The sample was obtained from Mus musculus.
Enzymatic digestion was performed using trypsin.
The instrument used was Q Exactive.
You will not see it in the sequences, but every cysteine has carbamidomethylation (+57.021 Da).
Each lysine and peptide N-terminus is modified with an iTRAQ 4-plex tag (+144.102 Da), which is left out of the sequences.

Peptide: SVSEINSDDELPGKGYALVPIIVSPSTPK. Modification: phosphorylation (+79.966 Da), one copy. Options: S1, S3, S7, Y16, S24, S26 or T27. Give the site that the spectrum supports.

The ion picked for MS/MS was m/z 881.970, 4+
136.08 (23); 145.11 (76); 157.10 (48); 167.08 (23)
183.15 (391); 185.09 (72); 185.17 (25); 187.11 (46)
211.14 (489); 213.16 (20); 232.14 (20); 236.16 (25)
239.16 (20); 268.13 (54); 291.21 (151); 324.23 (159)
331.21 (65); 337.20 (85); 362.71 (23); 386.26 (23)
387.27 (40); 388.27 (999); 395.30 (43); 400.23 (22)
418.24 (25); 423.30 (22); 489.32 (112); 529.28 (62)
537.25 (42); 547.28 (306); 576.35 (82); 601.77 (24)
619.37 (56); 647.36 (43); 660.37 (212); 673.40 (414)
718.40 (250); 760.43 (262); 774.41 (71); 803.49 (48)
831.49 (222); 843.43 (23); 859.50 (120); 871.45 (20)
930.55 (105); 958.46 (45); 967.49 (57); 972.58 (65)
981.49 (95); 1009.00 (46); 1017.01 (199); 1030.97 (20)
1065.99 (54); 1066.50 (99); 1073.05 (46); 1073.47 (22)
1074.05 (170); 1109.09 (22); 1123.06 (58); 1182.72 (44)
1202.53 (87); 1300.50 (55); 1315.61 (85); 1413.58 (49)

SVSEINS[Phospho]DDELPGKGYALVPIIVSPSTPK, with S7 as the site. Ion(s) b4 at 547.28, b5 at 660.37 and b6 at 774.41: match for S7, no match for S3. b4 at 547.28, b5 at 660.37 and b6 at 774.41 can be matched with the modification on S7, but not with it on S1. The assignment to S7 agrees with b10 at 1300.50 and b11 at 1413.58, while the assignment to Y16 does not.

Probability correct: 0.99
Fragment matches: 388.27 -> y2 | 211.14 -> int(LP) | 673.40 -> y5 | 183.15 -> int(LP-CO) | 547.28 -> b4 | 760.43 -> y6 | 718.40 -> int(PGKGYA) | 660.37 -> b5 | 1017.01 -> b17-H3PO4++ | 324.23 -> int(PII) | 291.21 -> y1 | 859.50 -> y7 | 489.32 -> y3 | 1066.50 -> b17++ M+1 | 981.49 -> b16-H3PO4++ | 1202.53 -> b10-H3PO4 | 337.20 -> y5++ | 1315.61 -> b11-H3PO4 | 576.35 -> y4 | 145.11 -> tag ion | 185.09 -> int(SP) | 774.41 -> b6 | 331.21 -> b2 | 972.58 -> y8 | 529.28 -> b4-H2O | 1300.50 -> b10 | 1065.99 -> b17++ | 1413.58 -> b11 | 157.10 -> int(SP-CO) | 187.11 -> int(VS) | 958.46 -> b8-H3PO4 | 1182.72 -> y10 | 647.36 -> int(PGKGY) | 236.16 -> y3-H2O++ | 185.17 -> int(LV-CO) | 418.24 -> b3 | 843.43 -> b7-H3PO4 | 167.08 -> int(SP-H2O) | 136.08 -> imm(Y) | 423.30 -> int(LVPI) | 400.23 -> b3-H2O | 1073.47 -> b9-H3PO4 | 213.16 -> int(LV) | 871.45 -> b14-H3PO4++ | 232.14 -> b1